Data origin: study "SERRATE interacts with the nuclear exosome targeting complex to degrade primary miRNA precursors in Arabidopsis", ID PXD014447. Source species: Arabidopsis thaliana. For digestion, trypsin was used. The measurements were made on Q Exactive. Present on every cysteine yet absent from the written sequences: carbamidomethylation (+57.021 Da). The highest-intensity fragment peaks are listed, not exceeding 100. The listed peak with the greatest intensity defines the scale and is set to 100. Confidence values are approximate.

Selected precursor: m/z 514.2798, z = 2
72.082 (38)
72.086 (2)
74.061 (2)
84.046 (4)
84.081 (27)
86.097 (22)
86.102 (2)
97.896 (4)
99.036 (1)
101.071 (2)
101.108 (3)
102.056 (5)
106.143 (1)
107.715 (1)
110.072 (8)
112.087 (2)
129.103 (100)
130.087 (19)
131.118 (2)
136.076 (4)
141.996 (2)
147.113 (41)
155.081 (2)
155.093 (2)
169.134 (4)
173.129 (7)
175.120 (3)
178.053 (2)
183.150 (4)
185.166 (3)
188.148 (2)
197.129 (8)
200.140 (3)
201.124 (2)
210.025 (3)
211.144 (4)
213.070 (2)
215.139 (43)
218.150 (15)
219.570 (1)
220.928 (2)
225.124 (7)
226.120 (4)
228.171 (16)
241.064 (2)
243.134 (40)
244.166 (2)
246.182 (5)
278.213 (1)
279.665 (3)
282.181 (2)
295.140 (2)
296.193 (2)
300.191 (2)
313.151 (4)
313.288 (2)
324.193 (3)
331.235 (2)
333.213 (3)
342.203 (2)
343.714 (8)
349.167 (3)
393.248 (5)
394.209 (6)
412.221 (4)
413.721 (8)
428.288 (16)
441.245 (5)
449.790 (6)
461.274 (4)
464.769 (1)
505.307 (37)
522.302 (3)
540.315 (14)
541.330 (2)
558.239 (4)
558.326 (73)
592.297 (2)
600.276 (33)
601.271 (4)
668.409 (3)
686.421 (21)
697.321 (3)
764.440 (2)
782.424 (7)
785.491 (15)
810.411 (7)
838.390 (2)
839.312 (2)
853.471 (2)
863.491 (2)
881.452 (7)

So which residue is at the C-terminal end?
K, that is, lysine.

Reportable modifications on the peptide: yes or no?
Yes (acetylation on the N-terminus).

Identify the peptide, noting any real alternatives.
  [Acetyl]-ANRTDPLAK | strong, 90%

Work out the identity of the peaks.
T immonium = 74.061; K-NH3 immonium = 84.081; L/I immonium = 86.097; K immonium = 101.108; R-NH3 immonium = 112.087; y1-H2O = 129.103; y1-NH3 = 130.087; y1 = 147.113; y2-H2O = 200.140; y2-NH3 = 201.124; y2 = 218.150; int. PLA = 282.181; y3 = 331.235; b6++ = 349.167; y4 = 428.288; b5 = 600.276; b6 = 697.321; b7 = 810.411; b8 = 881.452

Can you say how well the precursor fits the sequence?
Theoretical m/z = 514.2802, thus error = -0.7 ppm.